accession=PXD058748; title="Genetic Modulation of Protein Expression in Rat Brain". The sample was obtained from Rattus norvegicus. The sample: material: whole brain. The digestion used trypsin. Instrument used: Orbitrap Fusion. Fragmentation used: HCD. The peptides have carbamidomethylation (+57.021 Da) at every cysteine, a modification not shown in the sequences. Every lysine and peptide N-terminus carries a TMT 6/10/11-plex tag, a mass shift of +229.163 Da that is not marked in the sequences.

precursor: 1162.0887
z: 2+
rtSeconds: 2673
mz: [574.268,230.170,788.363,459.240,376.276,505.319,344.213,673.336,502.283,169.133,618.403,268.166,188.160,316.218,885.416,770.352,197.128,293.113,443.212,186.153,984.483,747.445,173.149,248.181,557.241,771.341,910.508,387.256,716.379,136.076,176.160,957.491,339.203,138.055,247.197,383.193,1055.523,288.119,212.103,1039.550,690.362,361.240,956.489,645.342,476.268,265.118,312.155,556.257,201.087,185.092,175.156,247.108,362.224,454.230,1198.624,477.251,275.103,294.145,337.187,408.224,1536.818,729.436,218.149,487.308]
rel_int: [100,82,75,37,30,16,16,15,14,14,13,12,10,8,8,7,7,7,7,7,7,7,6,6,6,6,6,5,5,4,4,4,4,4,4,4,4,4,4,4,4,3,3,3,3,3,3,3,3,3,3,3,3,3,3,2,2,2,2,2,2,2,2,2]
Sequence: NDDVDPVAASAEYELEK
How sure: confident
Mods: only the fixed ones; Calculated monoisotopic mass: 2322.1633 Da; Precursor mass error: -0.2 ppm; Bond coverage: 14 of 16; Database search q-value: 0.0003; Precursor neutral mass: 2322.163 Da; Order not shown by the fragments: A9-A11
Annotated peaks: 574.268 (b(3)); 230.170 (cleaved tag); 788.363 (b(5)); 459.240 (b(2)); 376.276 (y(1)); 505.319 (y(2)); 344.213 (b(1)); 673.336 (b(4)); 169.133 (PV-CO internal); 618.403 (y(3)); 268.166 (PVA internal); 316.218 (a(1)); 885.416 (b(6)); 770.352 (b(5)-H2O); 197.128 (PV internal); 293.113 (EY internal); 984.483 (b(7)); 747.445 (y(4)); 557.241 (b(3)-NH3); 771.341 (b(5)-NH3); 910.508 (y(5)); 136.076 (imm Y); 339.203 (PVAA internal); 383.193 (DPVA internal); 1055.523 (b(8)); 288.119 (SAE internal); 1039.550 (y(6)); 956.489 (a(7)); 645.342 (a(4)); 265.118 (EY-CO internal); 312.155 (VDP internal); 556.257 (b(3)-H2O); 201.087 (AE internal); 275.103 (EY-H2O internal); 729.436 (y(4)-H2O); 487.308 (y(2)-H2O)